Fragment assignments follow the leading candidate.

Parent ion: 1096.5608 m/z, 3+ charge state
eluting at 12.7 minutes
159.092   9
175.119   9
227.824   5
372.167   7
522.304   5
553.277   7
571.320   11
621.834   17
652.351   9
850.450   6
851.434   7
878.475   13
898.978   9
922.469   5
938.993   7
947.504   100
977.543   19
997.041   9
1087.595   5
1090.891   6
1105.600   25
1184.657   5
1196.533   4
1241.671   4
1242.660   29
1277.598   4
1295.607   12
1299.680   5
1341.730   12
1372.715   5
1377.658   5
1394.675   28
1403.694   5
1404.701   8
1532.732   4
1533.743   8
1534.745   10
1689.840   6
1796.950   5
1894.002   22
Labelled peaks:
- y1 +R, 175.119
- y4 +YLA, 522.304
- y7 +NIE, 878.475
- y8 +V, 977.543
- y9 +Q, 1105.600
- y10 +H, 1242.660
- y10^2, 621.834
- y11 +V, 1341.730
- y15^2, 850.450
- y16 +P, 1796.950
- y16^2, 898.978
- y17 +P, 1894.002
- y17^2, 947.504
- y18^2 +V, 997.041
- y22^2, 1241.671
- y24^2 +FD, 1372.715
- b3 +WGQ, 372.167
- b10, 1196.533
- b11 +V, 1295.607
- b12 +V, 1394.675
- y9-18, 1087.595
- y17-17^2, 938.993
- b11-18, 1277.598
- b12-17, 1377.658
- precursor-17^3, 1090.891
- internal PPGMGI, 553.277
- immonium W, 159.092
Leading candidate: WGQTAFDDFKVVPPGMGIVHQVNIEYLAR
Confidence: secure
Mods: none; Calculated mass: 3286.6597 Da; Mass error: +0.3 ppm; Intensity explained: 82%; Cleavages seen: 15 of 28; Precursor neutral mass: 3286.661 Da

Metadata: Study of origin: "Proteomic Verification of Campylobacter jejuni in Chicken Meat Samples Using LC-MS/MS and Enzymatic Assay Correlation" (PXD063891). The sample: material: bacterial colonies isolated from retail chicken meat; medium: selective agar, microaerobic, 37 °C; extract: whole-cell lysate, in-gel trypsin digest. Digestion enzyme: trypsin. Note that the instrument was Orbitrap Exploris 240.